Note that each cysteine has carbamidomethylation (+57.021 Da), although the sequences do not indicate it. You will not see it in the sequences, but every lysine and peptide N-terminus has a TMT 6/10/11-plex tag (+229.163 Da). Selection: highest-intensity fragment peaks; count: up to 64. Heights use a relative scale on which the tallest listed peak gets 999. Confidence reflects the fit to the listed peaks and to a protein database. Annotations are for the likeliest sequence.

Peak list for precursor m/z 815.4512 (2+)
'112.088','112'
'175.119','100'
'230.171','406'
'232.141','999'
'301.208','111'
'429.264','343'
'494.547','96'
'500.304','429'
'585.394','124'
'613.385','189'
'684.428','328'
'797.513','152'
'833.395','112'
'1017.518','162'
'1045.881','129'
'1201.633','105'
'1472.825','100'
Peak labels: 175.119 y(1) +R | 232.141 y(2) +G | 833.395 y(8) | 1017.518 y(10) +AI | 1201.633 y(12) +AI | 301.208 b(1) +A | 429.264 b(2) +Q | 500.304 b(3) +A | 613.385 b(4) +I | 684.428 b(5) +A | 797.513 b(6) +I | 585.394 a(4) | 112.088 R-NH3 immonium | 230.171 tag ion
Likeliest peptide: AQAIAIGQAMVDGR
Chance of being right: 99%
Bonds covered: 8 of 13; Taxon: Homo sapiens

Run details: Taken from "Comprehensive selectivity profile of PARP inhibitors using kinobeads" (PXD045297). The material is from Homo sapiens. The sample: material: lysate mix of HEK293, K-562, HepG2 cells and placenta; method: kinobeads pull-down, TMT labelled. Digest: trypsin.